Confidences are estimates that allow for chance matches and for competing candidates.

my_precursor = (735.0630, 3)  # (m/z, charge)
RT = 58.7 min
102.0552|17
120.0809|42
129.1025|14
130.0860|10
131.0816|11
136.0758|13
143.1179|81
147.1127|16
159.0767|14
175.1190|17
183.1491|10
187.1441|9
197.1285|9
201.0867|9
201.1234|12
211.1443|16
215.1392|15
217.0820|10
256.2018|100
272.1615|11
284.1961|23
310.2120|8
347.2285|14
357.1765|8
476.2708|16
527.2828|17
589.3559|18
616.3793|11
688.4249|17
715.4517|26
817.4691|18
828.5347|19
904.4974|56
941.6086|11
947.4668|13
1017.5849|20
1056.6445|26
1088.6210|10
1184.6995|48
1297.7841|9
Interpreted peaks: 102.0552: imm. E; 129.1025: y1-H2O; 130.0860: y1-NH3; 131.0816: a2; 147.1127: y1; 159.0767: b2; 272.1615: b3; 347.2285: y3; 476.2708: y4; 589.3559: y5; 688.4249: y6; 817.4691: y7; 904.4974: y8; 1017.5849: y9; 1088.6210: y10
Peptide: SALTTQLAEEAAISEVIETVK
Confidence: 99%
Close rivals: nothing close
Chemical formula: C95H163N23O36 | Monoisotopic mass: 2202.1631 Da | Intensity explained: 32% | Bonds covered: 11 of 20 | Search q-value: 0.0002 | Precursor neutral mass: 2202.167 Da | Residues the ladder does not order: S1-A2, T4-A11, T19-V20

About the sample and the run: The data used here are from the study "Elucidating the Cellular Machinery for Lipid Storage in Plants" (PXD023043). This sample is of Nicotiana benthamiana origin. The sample: material: leaf GFP affinity capture eluate; extract: GFP-Trap pull-down, in-gel trypsin digest. Cleavage enzyme: trypsin. Analysis was carried out on Q Exactive.